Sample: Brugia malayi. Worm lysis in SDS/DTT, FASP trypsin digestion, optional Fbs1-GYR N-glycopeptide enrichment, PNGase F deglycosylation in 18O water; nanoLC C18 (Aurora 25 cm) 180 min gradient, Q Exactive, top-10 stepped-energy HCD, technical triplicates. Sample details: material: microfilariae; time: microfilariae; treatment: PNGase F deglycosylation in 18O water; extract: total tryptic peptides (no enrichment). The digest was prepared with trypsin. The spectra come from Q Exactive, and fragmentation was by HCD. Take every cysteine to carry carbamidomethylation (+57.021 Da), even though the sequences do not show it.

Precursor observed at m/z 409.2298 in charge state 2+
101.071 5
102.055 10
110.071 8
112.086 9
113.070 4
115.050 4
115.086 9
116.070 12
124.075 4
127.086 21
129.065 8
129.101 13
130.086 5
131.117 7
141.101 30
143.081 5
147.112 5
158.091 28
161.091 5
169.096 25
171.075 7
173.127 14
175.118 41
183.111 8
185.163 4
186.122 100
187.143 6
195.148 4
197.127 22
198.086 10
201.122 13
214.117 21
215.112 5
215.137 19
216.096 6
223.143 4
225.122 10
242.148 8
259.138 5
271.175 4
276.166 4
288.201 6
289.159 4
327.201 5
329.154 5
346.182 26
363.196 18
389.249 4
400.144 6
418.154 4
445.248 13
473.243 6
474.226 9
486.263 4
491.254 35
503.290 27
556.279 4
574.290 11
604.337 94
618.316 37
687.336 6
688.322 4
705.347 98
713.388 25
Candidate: NVLQSTR, probability 99%
Calculated mass: 816.4454 Da; Precursor mass error: -0.4 ppm; Explained intensity: 38%; Bonds covered: 5 of 6; From protein: fumarate hydratase (Bma-fum-1, A0A4E9FCM9); Location: 409-415; Organism: Brugia malayi; Measured neutral mass: 816.445 Da; Residues the ladder does not order: N1-V2
Fragment annotation: 101.071 immonium Q, 112.086 immonium R-17, 158.091 y1-17, 175.118 y1, 186.122 a2, 214.117 b2, 259.138 y2-17, 276.166 y2, 327.201 b3, 363.196 y3, 473.243 y4-18, 474.226 y4-17, 491.254 y4, 604.337 y5